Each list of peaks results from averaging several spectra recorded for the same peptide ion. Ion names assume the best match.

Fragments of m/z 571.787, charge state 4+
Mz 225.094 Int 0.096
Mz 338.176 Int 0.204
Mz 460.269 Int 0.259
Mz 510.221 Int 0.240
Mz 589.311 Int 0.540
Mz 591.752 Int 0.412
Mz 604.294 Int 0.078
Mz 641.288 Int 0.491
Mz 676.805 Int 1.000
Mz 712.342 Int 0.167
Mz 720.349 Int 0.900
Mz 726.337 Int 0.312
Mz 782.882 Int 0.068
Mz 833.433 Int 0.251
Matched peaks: 225.094 = b2, 338.176 = b3, 460.269 = y4, 510.221 = b10 2+, 589.311 = y5, 591.752 = b11 2+, 641.288 = b12 2+, 676.805 = b13 2+, 720.349 = y6, 726.337 = b14 2+, 782.882 = b15 2+, 833.433 = y7
Match: SHIVTGDDGHYVAVIMELEAK (very high)
Molecular formula: C100H158N26O33S
Theoretical neutral mass: 2283.1205 Da
Matched intensity: 95%
Cleavages seen: 10 of 20
Stretches of unproven order: S1-H2, V4-H10, L18-K21

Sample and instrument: Taxonomy: Zea mays. Precursor fragmentation: CID.